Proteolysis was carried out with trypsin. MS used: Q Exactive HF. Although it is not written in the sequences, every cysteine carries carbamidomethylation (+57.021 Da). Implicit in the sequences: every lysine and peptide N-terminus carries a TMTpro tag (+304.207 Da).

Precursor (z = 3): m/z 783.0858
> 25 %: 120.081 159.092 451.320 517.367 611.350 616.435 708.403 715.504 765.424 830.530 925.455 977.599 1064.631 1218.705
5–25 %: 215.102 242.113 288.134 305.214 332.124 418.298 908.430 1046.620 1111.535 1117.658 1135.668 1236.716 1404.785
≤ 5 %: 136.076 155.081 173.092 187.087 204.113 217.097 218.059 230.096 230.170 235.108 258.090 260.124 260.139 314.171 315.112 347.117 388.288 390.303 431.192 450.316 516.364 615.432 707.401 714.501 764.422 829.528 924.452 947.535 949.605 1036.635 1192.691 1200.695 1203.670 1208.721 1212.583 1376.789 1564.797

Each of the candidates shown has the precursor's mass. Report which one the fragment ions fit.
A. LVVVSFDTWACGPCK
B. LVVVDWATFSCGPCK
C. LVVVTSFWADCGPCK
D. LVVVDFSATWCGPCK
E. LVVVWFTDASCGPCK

D, peptide LVVVDFSATWCGPCK.

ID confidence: 99%
Assignments: {"b5": 830.530, "y4": 765.424, "y3": 708.403, "b3": 616.435, "y5": 925.455, "b4": 715.504, "imm W": 159.092, "imm F": 120.081, "b2": 517.367, "b9-H2O": 1218.705, "y1": 451.320, "b6": 977.599, "y2": 611.350, "b7": 1064.631, "b7-H2O": 1046.620, "b10-H2O": 1404.785, "b9": 1236.716, "b1": 418.298, "b8-H2O": 1117.658, "y6": 1111.535, "b8": 1135.668, "internal-VD": 215.102, "internal-TW": 288.134, "y5-NH3": 908.430, "intact tag": 305.214, "internal-SAT-H2O": 242.113, "internal-TW-CO": 260.139, "internal-FS": 235.108, "a6": 949.605, "y7": 1212.583, "internal-VVD": 314.171, "internal-CGP": 315.112, "internal-FS-H2O": 217.097, "internal-GP": 155.081, "a1": 390.303, "internal-WC": 347.117, "internal-CG": 218.059, "internal-PC": 258.090, "a7": 1036.635, "a9": 1208.721, "internal-PC-CO": 230.096, "internal-SAT": 260.124, "internal-AT": 173.092}